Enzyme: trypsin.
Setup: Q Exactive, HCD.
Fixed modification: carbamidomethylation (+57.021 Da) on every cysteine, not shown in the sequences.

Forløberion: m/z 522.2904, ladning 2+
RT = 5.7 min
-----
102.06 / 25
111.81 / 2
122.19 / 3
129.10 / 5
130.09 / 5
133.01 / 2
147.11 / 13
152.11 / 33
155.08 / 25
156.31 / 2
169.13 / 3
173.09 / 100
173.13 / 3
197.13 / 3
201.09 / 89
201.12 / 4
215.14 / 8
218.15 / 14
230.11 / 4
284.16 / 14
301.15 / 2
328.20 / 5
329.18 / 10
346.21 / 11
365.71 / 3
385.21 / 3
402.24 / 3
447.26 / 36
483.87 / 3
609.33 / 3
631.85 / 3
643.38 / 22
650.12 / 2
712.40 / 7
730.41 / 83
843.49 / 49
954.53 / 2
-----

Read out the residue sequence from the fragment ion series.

The precursor m/z of 522.2904 at charge 2+ translates to a neutral mass of 1042.566 Da.

y ladder from the C-terminus, baseline water + proton = 19.018:
y1 147.11: +128.09 = K
y2 218.15: +71.04 = A
y3 346.21: +128.06 = Q
y4 447.26: +101.05 = T
y 643.38: +196.12 = a gap consistent with P + V
y 730.41: +87.03 = S
y 843.49: +113.08 = L/I
Final y -> MH+: 200.08 = a gap consistent with A + E

These steps get as far as [gap 200.08]LS[gap 196.12]TQAK, leaving the gaps open. Each L may be isoleucine.

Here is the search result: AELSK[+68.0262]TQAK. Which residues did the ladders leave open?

200.08: AE, 200.080 by calculation
196.12: K[+68.0262], 196.121 by calculation
The whole peptide comes to 1042.566 Da, against 1042.566 measured.

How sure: 0.99
Fragment assignments: immonium E = 102.06; y1-H2O = 129.10; y1-NH3 = 130.09; y1 = 147.11; a2 = 173.09; b2 = 201.09; y2-NH3 = 201.12; y2 = 218.15; int(TQ) = 230.11; int(SK[+68.0262]) = 284.16; int(TQA) = 301.15; y3-H2O = 328.20; y3-NH3 = 329.18; y3 = 346.21; y6++ = 365.71; int(SK[+68.0262]T) = 385.21; y4 = 447.26; y5 = 643.38; y6-H2O = 712.40; y6 = 730.41; y7 = 843.49; y8-H2O = 954.53